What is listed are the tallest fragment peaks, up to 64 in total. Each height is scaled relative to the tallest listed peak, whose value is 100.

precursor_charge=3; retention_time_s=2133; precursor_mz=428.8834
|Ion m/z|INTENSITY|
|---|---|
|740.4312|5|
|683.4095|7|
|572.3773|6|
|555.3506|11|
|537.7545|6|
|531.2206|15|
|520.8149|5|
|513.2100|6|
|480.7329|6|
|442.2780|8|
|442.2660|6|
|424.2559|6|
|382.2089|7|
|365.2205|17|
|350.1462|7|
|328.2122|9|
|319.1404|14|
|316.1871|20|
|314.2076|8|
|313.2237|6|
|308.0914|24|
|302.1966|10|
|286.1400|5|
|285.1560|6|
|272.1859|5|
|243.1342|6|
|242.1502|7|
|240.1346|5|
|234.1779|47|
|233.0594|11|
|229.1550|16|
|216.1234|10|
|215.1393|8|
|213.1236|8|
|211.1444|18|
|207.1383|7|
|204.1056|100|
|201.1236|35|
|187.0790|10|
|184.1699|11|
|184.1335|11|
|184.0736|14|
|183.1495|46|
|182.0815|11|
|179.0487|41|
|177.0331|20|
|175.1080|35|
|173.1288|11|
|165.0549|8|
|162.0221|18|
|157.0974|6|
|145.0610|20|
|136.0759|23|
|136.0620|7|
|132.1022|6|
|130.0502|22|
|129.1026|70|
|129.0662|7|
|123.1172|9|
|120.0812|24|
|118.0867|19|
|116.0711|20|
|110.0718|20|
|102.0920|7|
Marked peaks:
110.0718 H immonium
120.0812 F immonium
136.0759 Y immonium
182.0815 y1
183.1495 a2
211.1444 b2
319.1404 y2
382.2089 b4
480.7329 y8 2+
513.2100 y4-H2O
531.2206 y4
537.7545 y9 2+
Possible peptides:
  PINGPFKPDHY (prob. 99%)
Modifications: none; Chemical formula: C61H85N15O16; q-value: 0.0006; Measured neutral mass: 1283.628 Da; Residues whose order the peaks leave open: P1-I2, P5-K7, P8-D9

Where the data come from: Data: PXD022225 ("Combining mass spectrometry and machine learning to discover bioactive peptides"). Taxon: Mus musculus. Peptidome map of seven metabolically active mouse tissues (liver, muscle, ileum, brain, pancreas, epididymal and subcutaneous fat) from four diabetes-research mouse groups: leptin receptor-deficient db/db versus db/+ on C57BL/KS, and C57BL/6J on low-fat versus high-fat diet, with 12 animals per group. The data were used to train a machine learning model that ranks candidate bioactive peptides, some of which were then tested for function. Sample preparation did not include digestion with a protease. Fragmentation = HCD.